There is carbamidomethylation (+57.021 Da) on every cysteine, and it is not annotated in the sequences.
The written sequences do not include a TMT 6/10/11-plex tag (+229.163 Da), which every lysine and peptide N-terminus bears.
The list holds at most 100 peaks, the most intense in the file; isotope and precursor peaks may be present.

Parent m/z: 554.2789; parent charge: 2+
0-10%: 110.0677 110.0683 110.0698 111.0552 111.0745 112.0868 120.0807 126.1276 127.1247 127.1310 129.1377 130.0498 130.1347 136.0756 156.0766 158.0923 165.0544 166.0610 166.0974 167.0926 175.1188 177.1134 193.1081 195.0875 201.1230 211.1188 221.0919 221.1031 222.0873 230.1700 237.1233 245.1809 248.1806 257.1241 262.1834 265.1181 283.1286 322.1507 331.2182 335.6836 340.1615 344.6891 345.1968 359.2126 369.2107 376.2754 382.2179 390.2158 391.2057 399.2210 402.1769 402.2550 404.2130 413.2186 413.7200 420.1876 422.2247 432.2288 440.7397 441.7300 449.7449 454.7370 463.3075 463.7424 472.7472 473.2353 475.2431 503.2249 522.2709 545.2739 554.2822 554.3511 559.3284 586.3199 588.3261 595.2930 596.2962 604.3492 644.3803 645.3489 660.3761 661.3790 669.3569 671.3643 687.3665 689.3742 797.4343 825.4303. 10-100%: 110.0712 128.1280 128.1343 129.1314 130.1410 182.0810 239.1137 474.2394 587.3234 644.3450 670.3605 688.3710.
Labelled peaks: 182.0810 [y1], 283.1286 [y2], 420.1876 [y3], 359.2126 [b1], 474.2394 [b2], 587.3234 [b3], 688.3710 [b4], 825.4303 [b5], 413.2186 [b5++], 463.7424 [b6++], 265.1181 [y2-H2O], 402.1769 [y3-H2O], 503.2249 [y4-H2O], 670.3605 [b4-H2O], 404.2130 [b5-H2O++], 454.7370 [b6-H2O++], 331.2182 [a1], 559.3284 [a3], 660.3761 [a4], 797.4343 [a5], 545.2739 [parent-H2O++], 554.2822 [parent++], 211.1188 [int. TH-CO], 221.1031 [int. TH-H2O], 239.1137 [int. TH], 322.1507 [int. THT-H2O], 340.1615 [int. THT], 110.0712 [Imm-H], 136.0756 [Imm-Y], 230.1700 [tag ion], 126.1276 [reporter ion], 127.1247 [reporter ion], 127.1310 [reporter ion], 128.1280 [reporter ion], 128.1343 [reporter ion], 129.1314 [reporter ion], 129.1377 [reporter ion], 130.1347 [reporter ion], 130.1410 [reporter ion], 111.0745 [Imm-H 13C], 413.7200 [b5++ 13C], 475.2431 [b2 13C], 588.3261 [b3 13C], 661.3790 [a4 13C], 671.3643 [b4-H2O 13C], 689.3742 [b4 13C]
What it could be: {"EDITHTY": "99%"}
Elemental formula: C46[13C]4H75N10[15N]O17 | Calculated monoisotopic mass: 1106.5447 Da | Error: -1.3 ppm | Matched intensity: 83% | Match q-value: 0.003 | Protein: Protein-glutamine gamma-glutamyltransferase 2 (TGM2, P21980) | Precursor neutral mass: 1106.543 Da | Termini: one end was not made by the enzyme | Order taken from the database: none

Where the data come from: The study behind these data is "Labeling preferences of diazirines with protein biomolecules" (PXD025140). The sample is from Homo sapiens. Sample details: strain: SK-N-SH; material: cells; extract: streptavidin enrichment of probe-labelled proteins, tryptic peptides; fraction: fraction 1. Proteolytic enzyme: trypsin. Instrument = Orbitrap Fusion; fragmentation = HCD.